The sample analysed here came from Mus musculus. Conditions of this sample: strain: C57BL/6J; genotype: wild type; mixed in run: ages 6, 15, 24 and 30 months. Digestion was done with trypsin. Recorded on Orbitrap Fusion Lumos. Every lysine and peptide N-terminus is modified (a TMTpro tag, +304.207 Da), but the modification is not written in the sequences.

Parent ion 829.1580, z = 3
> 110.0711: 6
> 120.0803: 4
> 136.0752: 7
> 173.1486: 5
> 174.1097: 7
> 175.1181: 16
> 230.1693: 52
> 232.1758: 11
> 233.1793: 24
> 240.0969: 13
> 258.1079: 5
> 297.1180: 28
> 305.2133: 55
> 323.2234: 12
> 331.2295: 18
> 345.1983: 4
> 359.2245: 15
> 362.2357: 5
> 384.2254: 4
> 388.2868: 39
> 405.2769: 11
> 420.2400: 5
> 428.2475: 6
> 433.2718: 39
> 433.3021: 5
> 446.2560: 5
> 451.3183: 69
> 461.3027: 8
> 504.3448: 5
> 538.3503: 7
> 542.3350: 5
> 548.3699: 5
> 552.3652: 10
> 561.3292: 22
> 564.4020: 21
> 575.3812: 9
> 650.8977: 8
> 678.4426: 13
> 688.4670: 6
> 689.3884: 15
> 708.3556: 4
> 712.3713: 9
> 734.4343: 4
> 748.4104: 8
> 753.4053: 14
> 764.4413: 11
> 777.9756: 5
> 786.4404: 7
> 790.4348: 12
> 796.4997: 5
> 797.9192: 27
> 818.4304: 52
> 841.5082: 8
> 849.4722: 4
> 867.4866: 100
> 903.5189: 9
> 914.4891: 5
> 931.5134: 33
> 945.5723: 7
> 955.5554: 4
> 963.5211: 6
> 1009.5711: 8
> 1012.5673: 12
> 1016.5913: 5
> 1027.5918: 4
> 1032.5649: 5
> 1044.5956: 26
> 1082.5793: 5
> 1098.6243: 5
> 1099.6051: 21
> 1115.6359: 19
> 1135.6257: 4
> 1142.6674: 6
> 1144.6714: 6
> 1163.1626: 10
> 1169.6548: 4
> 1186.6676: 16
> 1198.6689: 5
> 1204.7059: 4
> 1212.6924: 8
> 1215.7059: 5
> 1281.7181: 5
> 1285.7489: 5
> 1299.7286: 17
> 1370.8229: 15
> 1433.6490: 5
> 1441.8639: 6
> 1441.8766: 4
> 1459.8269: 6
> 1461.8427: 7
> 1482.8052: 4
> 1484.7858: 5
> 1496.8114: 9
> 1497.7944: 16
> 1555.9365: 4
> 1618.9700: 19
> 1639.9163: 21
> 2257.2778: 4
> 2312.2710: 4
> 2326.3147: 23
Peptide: QQQEILAAKPW[Dioxidation]TK
Probability correct: 90%
Next best: n/a
Modified residues: dioxidation on W11
Formula: C94[13C]21H188N22[15N]6O31
Mass error: -0.0 ppm
Intensity explained: 44%
Bonds covered: 11 of 12
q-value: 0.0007
Protein match: COP9 signalosome complex subunit 5 (Cops5, O35864)
Residues: 35-47
Measured neutral mass: 2484.452 Da
Order not fixed by the main ion series: P10-W11
Peak labels:
- cleaved tag, 305.2133
- a1, 405.2769
- b1, 433.2718
- y1, 451.3183
- y2, 552.3652
- b2, 561.3292
- internal AAK, 575.3812
- internal LAAK, 688.4670
- b3, 689.3884
- y3-NH3, 753.4053
- y8++, 777.9756
- a4, 790.4348
- b4, 818.4304
- y4-H2O, 849.4722
- y4, 867.4866
- a5, 903.5189
- b5-NH3, 914.4891
- b5, 931.5134
- b6, 1044.5956
- b7, 1115.6359
- b8-NH3, 1169.6548
- b8, 1186.6676
- y6, 1370.8229
- y7, 1441.8639
- b9, 1618.9700